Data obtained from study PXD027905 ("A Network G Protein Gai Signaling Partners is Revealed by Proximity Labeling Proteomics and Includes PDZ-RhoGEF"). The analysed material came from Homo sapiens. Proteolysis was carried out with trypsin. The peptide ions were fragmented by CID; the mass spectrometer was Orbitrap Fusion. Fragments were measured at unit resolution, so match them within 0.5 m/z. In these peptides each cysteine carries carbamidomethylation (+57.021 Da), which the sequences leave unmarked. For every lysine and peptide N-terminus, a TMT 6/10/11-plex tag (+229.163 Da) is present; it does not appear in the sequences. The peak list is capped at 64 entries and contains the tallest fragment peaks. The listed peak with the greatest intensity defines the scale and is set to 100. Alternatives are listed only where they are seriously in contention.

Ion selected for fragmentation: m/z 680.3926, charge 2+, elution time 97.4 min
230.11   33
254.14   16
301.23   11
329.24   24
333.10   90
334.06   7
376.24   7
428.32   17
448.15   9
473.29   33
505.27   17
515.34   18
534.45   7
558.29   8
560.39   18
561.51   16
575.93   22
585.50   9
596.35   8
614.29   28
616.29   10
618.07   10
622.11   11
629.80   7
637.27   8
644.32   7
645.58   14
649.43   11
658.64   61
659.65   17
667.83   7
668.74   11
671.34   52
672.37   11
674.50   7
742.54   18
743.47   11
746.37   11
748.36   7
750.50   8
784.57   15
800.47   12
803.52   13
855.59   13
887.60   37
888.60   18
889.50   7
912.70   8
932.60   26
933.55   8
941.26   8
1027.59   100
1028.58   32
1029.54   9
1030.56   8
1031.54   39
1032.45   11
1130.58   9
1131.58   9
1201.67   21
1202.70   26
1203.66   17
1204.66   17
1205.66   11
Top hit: VVSVQLGDGTR 99%
Precursor error: -1.0 ppm; Taxon: Homo sapiens; Observed mass: 1358.771 Da
Peaks accounted for:
230.11   33 none
254.14   16 none
301.23   11 a1
329.24   24 b1
333.10   90 y3
334.06   7 none
376.24   7 none
428.32   17 b2
448.15   9 y4
473.29   33 none
505.27   17 y5
515.34   18 b3
534.45   7 none
558.29   8 none
560.39   18 none
561.51   16 none
575.93   22 none
585.50   9 none
596.35   8 b4-H2O
614.29   28 b4
616.29   10 none
618.07   10 none
622.11   11 none
629.80   7 none
637.27   8 none
644.32   7 none
645.58   14 none
649.43   11 none
658.64   61 none
659.65   17 none
667.83   7 none
668.74   11 none
671.34   52 p-H2O++
672.37   11 none
674.50   7 none
742.54   18 b5
743.47   11 none
746.37   11 y7
748.36   7 none
750.50   8 none
784.57   15 none
800.47   12 none
803.52   13 none
855.59   13 b6
887.60   37 none
888.60   18 none
889.50   7 none
912.70   8 b7
932.60   26 y9
933.55   8 y9 isotope
941.26   8 none
1027.59   100 b8
1028.58   32 b8 isotope
1029.54   9 none
1030.56   8 none
1031.54   39 y10
1032.45   11 y10 isotope
1130.58   9 none
1131.58   9 none
1201.67   21 none
1202.70   26 none
1203.66   17 none
1204.66   17 none
1205.66   11 none